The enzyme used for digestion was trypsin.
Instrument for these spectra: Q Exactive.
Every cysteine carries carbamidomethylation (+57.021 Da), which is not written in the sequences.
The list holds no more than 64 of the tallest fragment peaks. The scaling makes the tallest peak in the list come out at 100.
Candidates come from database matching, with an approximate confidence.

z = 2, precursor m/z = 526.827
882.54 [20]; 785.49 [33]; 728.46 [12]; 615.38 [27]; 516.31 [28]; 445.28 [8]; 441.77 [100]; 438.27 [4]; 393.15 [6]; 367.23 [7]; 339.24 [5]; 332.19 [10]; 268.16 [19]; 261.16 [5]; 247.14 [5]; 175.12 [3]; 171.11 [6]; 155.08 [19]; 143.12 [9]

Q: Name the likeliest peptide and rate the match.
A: VAPGLVAIAGGK
Confidence in the match: high

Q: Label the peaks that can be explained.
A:
143.12  a(2)
155.08  int PG
171.11  b(2)
261.16  y(3)
268.16  b(3)
332.19  y(4)
367.23  int PGLV
438.27  b(5)
441.77  y(10)++
445.28  y(5)
516.31  y(6)
615.38  y(7)
728.46  y(8)
785.49  y(9)
882.54  y(10)

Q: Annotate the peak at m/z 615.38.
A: The peak at m/z 615.38 is y(7): the last 7 residues (VAIAGGK), charge 1+.

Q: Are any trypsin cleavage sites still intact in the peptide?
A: Zero missed sites.